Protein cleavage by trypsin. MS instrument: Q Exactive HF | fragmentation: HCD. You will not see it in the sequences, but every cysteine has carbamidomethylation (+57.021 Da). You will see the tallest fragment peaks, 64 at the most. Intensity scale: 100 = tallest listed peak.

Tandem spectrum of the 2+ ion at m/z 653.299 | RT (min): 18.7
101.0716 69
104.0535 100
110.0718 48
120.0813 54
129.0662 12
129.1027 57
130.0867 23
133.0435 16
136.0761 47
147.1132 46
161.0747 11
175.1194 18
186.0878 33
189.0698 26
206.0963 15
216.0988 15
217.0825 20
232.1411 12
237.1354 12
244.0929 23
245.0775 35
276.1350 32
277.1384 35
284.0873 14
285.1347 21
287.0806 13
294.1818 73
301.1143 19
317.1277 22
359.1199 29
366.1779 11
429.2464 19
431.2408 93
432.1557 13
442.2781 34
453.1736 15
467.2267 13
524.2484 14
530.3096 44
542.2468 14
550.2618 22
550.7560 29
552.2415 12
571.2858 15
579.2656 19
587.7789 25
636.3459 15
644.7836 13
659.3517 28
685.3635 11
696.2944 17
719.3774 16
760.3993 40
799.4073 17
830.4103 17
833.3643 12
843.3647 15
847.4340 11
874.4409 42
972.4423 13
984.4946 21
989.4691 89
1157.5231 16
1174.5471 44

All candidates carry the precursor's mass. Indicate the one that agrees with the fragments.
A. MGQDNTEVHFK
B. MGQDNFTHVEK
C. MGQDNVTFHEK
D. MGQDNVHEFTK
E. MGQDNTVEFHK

A

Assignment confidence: 99%
Explained peaks:
  101.0716 Q immonium
  104.0535 M immonium
  110.0718 H immonium
  120.0813 F immonium
  129.1027 y1-H2O
  130.0867 y1-NH3
  147.1132 y1
  161.0747 a2
  186.0878 internal GQ
  189.0698 b2
  216.0988 internal NT
  237.1354 internal VH
  244.0929 internal QD
  285.1347 internal HF
  294.1818 y2
  301.1143 internal GQD
  317.1277 b3
  366.1779 internal EVH
  431.2408 y3
  432.1557 b4
  467.2267 internal TEVH
  530.3096 y4
  550.2618 y9-H2O²⁺
  550.7560 y9-NH3²⁺
  579.2656 y10-NH3²⁺
  587.7789 y10²⁺
  644.7836 prec-NH3²⁺
  659.3517 y5
  760.3993 y6
  874.4409 y7
  972.4423 y8-NH3
  989.4691 y8
  1157.5231 y10-NH3
  1174.5471 y10